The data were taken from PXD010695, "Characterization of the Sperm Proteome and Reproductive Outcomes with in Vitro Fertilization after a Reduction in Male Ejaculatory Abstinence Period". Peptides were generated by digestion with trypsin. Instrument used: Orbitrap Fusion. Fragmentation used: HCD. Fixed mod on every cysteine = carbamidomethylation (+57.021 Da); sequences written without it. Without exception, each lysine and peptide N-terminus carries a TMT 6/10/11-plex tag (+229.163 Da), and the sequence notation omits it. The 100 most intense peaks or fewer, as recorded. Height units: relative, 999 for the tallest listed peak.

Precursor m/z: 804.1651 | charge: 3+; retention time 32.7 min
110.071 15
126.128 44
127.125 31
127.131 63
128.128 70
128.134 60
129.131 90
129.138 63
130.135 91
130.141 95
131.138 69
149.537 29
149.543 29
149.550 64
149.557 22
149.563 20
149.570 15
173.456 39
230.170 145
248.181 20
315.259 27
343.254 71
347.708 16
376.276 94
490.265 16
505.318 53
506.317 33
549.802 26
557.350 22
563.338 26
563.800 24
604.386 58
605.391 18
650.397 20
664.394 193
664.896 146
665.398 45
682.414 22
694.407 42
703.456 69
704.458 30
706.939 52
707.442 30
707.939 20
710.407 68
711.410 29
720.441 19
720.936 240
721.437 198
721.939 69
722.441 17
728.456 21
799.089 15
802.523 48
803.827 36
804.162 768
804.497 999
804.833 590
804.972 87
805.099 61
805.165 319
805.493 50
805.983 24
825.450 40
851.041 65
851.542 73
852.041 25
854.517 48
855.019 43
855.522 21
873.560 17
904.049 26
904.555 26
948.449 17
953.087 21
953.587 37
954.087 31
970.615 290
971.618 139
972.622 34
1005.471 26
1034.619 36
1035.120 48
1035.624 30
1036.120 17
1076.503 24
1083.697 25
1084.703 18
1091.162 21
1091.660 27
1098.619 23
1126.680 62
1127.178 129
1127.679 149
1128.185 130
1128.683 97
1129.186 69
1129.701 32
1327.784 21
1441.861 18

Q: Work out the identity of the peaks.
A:
y1	376.276
y2	505.318
y3	604.386
y4	703.456
y5	802.523
y6	873.560
y7	970.615
y8	1083.697
y11^2	851.041
y13^2	953.087
y14^2	1034.619
b1	343.254
b3	563.338
b4	710.407
b7	1327.784
b7^2	664.394
b8^2	720.936
b11^2	854.517
b12^2	904.049
b13^2	953.587
a1	315.259
a4	682.414
precursor^3	804.162
cleaved tag	230.170
reporter ion	126.128
reporter ion	127.125
reporter ion	127.131
reporter ion	128.128
reporter ion	128.134
reporter ion	129.131
reporter ion	129.138
reporter ion	130.135
reporter ion	130.141
reporter ion	131.138
y2 isotope	506.317
y3 isotope	605.391
b7^2 isotope	664.896
b7^2 2nd isotope	665.398
y4 isotope	704.458
b4 isotope	711.410
b8^2 isotope	721.437
b8^2 2nd isotope	721.939
b8^2 3rd isotope	722.441
precursor^3 isotope	804.497
precursor^3 2nd isotope	804.833
precursor^3 3rd isotope	805.165
y11^2 isotope	851.542
y11^2 2nd isotope	852.041
b11^2 isotope	855.019
b11^2 2nd isotope	855.522
b12^2 isotope	904.555
b13^2 isotope	954.087
y7 isotope	971.618
y7 2nd isotope	972.622
y14^2 isotope	1035.120
y14^2 2nd isotope	1035.624
y14^2 3rd isotope	1036.120
y8 isotope	1084.703

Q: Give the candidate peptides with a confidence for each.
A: LYGFPYKIPAVVVEK
Certainty: near certain

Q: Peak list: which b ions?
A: b1, b3, b4, b7, b8, b11, b12 and b13.